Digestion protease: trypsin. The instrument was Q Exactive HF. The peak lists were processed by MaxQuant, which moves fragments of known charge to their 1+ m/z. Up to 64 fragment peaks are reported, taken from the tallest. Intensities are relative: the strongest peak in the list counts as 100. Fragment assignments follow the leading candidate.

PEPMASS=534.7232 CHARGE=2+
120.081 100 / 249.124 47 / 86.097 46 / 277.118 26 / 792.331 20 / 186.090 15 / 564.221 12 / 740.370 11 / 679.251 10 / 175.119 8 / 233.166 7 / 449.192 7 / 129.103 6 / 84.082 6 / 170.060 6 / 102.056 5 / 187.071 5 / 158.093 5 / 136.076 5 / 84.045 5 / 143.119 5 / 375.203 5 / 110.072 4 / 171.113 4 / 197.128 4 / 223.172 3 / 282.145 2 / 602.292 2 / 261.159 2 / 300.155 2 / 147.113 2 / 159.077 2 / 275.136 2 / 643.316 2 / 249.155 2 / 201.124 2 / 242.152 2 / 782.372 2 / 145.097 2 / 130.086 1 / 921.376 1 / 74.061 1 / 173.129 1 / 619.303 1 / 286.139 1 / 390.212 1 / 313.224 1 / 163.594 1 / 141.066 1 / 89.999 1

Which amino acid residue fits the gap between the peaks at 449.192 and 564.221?
Measured gap 115.029 versus residue mass 115.027: a match to aspartate (D).

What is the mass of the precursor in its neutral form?
Evaluating 2 × (m/z − 1.00728) gives 1067.432 Da.

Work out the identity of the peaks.
84.05: Imm-E-18 | 86.10: Imm-L/I | 102.06: Imm-E | 120.08: Imm-F | 158.09: y1-17 | 175.12: y1 | 249.12: a2 | 277.12: b2 | 449.19: y3 | 564.22: y4 | 679.25: y5 | 792.33: y6 | 921.38: y7

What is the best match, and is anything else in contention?
FELDDC[+57.0215]NR
Certainty: confident

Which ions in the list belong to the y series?
y1, y3, y4, y5, y6 and y7.